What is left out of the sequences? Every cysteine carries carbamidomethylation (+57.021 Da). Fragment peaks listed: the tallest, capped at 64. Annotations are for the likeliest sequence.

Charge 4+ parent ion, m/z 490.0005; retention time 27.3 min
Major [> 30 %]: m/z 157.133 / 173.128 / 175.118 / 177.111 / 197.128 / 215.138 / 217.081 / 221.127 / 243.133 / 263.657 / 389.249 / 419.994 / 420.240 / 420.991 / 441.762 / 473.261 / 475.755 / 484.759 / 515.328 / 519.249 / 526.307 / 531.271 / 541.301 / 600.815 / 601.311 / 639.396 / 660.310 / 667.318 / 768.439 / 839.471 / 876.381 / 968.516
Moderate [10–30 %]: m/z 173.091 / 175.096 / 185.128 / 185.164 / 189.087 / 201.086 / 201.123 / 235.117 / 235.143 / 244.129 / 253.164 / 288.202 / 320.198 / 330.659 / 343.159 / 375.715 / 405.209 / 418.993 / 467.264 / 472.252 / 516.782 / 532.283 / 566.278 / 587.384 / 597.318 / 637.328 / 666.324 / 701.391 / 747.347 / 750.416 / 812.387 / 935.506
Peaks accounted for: 175.12: y1, 288.20: y2, 389.25: y3, 526.31: y4, 263.66: y4^2, 639.40: y5, 320.20: y5^2, 768.44: y6, 839.47: y7, 420.24: y7^2, 968.52: y8, 484.76: y8^2, 541.30: y9^2, 531.27: b4, 660.31: b5, 330.66: b5^2, 747.35: b6, 876.38: b7, 750.42: y6-H2O, 375.72: y6-H2O^2, 475.76: y8-H2O^2, 253.16: b2-NH3, 812.39: b7-CH4SO, 173.09: internal EA-CO, 189.09: internal ES-CO, 197.13: internal TL-H2O, 201.09: internal EA, 215.14: internal TL, 217.08: internal ES, 243.13: internal EI
Possible peptides:
  LRM[Oxidation]NESEIEAEIHTLR, 0.99
Modified residues: oxidation on M3; Precursor mass error: -0.3 ppm; Intensity explained: 57%; Cleavages seen: 12 of 15; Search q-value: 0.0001; Precursor neutral mass: 1955.973 Da; Order not fixed by the main ion series: L1-N4

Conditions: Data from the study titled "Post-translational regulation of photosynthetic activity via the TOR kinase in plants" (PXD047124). In terms of species, the sample is from Nicotiana benthamiana. Recorded for this sample: material: leaf; treatment: biotin labelling; extract: streptavidin enrichment of biotinylated proteins. Peptides were produced with trypsin as the protease. Fragmentation by HCD; spectra measured on Q Exactive.